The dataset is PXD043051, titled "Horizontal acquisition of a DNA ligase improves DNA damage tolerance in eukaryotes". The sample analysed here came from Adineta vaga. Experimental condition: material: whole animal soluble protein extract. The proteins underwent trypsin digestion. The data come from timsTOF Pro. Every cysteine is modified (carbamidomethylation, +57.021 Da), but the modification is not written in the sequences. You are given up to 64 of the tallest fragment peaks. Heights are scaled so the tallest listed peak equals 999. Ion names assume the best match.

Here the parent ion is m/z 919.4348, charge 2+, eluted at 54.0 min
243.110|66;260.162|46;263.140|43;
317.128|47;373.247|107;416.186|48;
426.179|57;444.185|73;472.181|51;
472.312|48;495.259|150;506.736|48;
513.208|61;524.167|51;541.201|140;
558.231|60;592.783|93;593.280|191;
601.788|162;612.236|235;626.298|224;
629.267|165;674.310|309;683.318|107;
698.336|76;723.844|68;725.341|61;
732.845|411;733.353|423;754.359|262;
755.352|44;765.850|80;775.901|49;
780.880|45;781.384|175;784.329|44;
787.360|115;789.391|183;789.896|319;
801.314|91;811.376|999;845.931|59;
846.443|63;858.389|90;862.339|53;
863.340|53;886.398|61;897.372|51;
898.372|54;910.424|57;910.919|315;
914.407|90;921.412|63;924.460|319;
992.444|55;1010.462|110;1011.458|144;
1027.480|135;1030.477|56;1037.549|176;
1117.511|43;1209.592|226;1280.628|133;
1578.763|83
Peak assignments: 495.26 = y4; 626.30 = y5; 754.36 = y7; 811.38 = y8; 924.46 = y9; 1037.55 = y10; 1209.59 = y12; 1280.63 = y13; 732.85 = y15-NH3²⁺; 784.33 = b9-NH3; 243.11 = internal NAG; 317.13 = internal AMN; 733.35 = y15-NH3²⁺ 13C
Putative peptide: GKGNSNAGDLIGGAMNAYK
Assignment confidence: 0.90
Monoisotopic mass: 1836.8788 Da; Precursor mass error: -12.9 ppm; Intensity explained: 41%; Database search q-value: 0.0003; Residues whose order the peaks leave open: G1-N6, G8-D9, G13-A14, N16-K19
Probable co-eluting peptide: KNNNCGVATAATYVIIQ (2+, m/z 918.97): 260.16 = y2; 373.25 = y3; 472.31 = y4; 858.39 = b8; 1030.48 = b10